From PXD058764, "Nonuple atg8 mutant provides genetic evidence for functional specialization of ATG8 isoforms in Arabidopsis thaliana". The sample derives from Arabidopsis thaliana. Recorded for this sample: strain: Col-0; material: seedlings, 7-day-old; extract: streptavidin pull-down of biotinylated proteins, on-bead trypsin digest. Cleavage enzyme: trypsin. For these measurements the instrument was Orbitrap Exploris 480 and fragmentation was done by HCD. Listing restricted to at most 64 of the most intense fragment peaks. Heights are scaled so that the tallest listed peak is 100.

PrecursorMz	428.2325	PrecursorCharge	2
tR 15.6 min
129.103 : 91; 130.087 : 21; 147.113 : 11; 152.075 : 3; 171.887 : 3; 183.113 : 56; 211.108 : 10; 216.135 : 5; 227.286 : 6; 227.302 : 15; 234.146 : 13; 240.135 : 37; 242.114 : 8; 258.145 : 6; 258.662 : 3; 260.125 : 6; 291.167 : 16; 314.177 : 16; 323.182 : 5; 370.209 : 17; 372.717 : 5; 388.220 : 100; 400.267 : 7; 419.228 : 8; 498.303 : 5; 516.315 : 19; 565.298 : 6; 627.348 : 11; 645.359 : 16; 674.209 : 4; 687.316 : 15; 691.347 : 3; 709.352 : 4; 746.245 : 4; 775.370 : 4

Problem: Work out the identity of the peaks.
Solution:
147.113,y1 +K
234.146,y2 +S
291.167,y3 +G
388.220,y4 +P
516.315,y5 +K
258.662,y5 2+
645.359,y6 +E
323.182,y6 2+
372.717,y7 2+ +V
211.108,b2 +[Glu->pyro-Glu]-EV
565.298,b5 +EKP
709.352,b7 +GS
129.103,y1-H2O
130.087,y1-NH3
216.135,y2-H2O
370.209,y4-H2O
498.303,y5-H2O
627.348,y6-H2O
314.177,y6-H2O 2+
691.347,b7-H2O
183.113,a2
419.228,precursor-H2O 2+
240.135,int. EK-H2O
242.114,int. PGS
258.145,int. EK

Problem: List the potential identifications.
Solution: [Glu->pyro-Glu]-EVEKPGSK
Probability: 90%
Next best: none

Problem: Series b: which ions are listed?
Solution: b2, b5 and b7.

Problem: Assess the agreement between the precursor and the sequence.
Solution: Calc. m/z 428.2322, error +0.8 ppm.

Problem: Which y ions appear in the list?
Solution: y1, y2, y3, y4, y5, y6 and y7.

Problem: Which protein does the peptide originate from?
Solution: Large ribosomal subunit protein uL3z (ARP1, P17094), residues 59 to 66; the same sequence is also encoded elsewhere (other genes: 2).